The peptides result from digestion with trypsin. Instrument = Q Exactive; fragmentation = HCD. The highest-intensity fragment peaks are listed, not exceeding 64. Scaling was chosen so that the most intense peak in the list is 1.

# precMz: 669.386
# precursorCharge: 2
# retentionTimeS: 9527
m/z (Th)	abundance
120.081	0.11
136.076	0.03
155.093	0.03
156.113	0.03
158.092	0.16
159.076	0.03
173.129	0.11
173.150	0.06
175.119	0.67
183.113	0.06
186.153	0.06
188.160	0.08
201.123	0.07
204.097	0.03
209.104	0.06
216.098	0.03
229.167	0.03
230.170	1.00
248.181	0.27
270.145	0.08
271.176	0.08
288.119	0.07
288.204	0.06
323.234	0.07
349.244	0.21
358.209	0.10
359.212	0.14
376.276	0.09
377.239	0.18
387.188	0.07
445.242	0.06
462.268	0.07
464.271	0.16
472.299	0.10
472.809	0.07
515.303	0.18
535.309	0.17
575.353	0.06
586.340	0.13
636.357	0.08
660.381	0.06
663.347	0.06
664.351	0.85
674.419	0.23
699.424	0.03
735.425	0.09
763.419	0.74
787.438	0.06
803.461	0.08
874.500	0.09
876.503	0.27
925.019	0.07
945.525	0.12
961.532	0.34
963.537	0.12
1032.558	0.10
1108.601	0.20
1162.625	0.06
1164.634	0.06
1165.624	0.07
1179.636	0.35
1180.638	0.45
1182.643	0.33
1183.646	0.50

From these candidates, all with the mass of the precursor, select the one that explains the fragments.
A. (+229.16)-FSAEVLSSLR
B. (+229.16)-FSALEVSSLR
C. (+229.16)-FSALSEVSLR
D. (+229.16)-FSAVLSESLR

Option A. The b and y ions that match come to 15 for A, 11 for B, 10 for C and 9 for D.

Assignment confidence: very high
Peak identities: 120.081 (immonium F) | 158.092 (y1-17) | 159.076 (internal SA) | 173.129 (internal LS-28) | 175.119 (y1) | 183.113 (internal LS-18) | 201.123 (internal LS) | 230.170 (tag ion) | 271.176 (y2-17) | 288.119 (internal SAE) | 288.204 (y2) | 349.244 (a1) | 358.209 (y3-17) | 377.239 (b1) | 387.188 (internal SAEV) | 445.242 (y4-17) | 462.268 (y4) | 464.271 (b2) | 535.309 (b3) | 575.353 (y5) | 636.357 (a4) | 660.381 (p-18^2) | 664.351 (b4) | 674.419 (y6) | 735.425 (a5) | 763.419 (b5) | 803.461 (y7) | 874.500 (y8) | 876.503 (b6) | 945.525 (b7-18) | 961.532 (y9) | 963.537 (b7) | 1032.558 (b8-18)